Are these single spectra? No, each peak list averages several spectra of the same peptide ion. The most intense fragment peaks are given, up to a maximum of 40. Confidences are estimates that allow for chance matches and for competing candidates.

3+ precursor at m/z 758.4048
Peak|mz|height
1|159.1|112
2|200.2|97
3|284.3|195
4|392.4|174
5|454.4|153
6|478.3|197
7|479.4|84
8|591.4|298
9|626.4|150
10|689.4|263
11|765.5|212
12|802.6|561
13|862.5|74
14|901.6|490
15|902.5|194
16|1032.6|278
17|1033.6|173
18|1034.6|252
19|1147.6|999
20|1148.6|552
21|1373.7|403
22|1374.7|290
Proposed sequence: IGIVAHFYMDPEVQGILTAAK (confidence 90%)
Monoisotopic mass: 2272.1926 Da
Bond coverage: 7 of 20
Residues the ladder does not order: I1-I3, V4-A5, F7-Y8, P11-E12, V13-K21
Annotated peaks: 200.2 is y2-H2O, 284.3 is b3, 454.4 is b5, 591.4 is b6, 901.6 is b8, 902.5 is b8 isotope, 1032.6 is b9, 1033.6 is b9 isotope, 1147.6 is b10, 1148.6 is b10 isotope, 1373.7 is b12, 1374.7 is b12 isotope

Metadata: Species: Zea mays. MS/MS fragmentation: HCD. Fragments were measured at unit resolution, so match them within 0.5 m/z.